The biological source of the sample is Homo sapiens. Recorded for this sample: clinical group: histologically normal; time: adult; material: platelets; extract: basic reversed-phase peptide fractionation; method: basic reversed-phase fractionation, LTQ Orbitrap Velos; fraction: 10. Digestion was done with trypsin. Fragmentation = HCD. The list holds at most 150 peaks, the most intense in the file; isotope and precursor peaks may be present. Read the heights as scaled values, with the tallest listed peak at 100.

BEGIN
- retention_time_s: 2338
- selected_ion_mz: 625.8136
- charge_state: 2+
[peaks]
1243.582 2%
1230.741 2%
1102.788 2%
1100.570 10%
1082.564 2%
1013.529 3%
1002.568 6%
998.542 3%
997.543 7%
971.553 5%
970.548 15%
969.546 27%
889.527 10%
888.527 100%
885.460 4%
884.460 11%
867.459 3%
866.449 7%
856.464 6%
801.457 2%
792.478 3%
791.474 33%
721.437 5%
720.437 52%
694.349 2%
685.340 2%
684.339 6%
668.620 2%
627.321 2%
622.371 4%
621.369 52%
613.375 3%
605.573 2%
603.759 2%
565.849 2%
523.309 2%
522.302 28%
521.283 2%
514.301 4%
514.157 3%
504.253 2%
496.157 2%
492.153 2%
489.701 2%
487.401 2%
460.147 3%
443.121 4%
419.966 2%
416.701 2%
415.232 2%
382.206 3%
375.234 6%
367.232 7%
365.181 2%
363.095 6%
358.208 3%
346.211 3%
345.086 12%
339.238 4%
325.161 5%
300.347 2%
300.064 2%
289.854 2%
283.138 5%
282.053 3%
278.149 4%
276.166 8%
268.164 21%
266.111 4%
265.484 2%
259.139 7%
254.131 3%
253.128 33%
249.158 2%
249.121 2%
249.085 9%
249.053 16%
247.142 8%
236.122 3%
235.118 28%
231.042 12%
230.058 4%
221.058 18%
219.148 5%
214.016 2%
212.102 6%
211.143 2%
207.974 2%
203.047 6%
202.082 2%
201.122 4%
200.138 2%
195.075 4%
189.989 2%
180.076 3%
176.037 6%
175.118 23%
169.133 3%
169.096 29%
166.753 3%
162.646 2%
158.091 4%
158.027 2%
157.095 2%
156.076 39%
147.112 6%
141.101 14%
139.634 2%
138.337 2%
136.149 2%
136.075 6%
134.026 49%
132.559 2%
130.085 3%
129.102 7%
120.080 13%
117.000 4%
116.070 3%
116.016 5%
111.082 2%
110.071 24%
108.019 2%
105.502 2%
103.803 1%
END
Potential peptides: {"C[Carbamidomethyl]SN[Deamidated]PAVVFVTR": 0.99}
PTMs: carbamidomethylation on C1 and deamidation on N3
Chemical formula: C54H87N15O17S
Calculated mass: 1249.6125 Da
Mass error: +0.1 ppm
Explained intensity: 42%
Protein's organism: Homo sapiens
Explained peaks: 120.080 -> F immonium, 158.091 -> y1-NH3, 175.118 -> y1, 230.058 -> b2-H2O, 259.139 -> y2-NH3, 268.164 -> internal PAV, 276.166 -> y2, 345.086 -> b3-H2O, 346.211 -> internal VVF, 358.208 -> y3-NH3, 363.095 -> b3, 367.232 -> internal PAVV, 375.234 -> y3, 443.121 -> b4-NH3, 460.147 -> b4, 514.157 -> b5-NH3, 514.301 -> internal PAVVF, 522.302 -> y4, 523.309 -> y4 iso1, 621.369 -> y5, 622.371 -> y5 iso1, 720.437 -> y6, 721.437 -> y6 iso1, 791.474 -> y7, 792.478 -> y7 iso1, 888.527 -> y8, 889.527 -> y8 iso1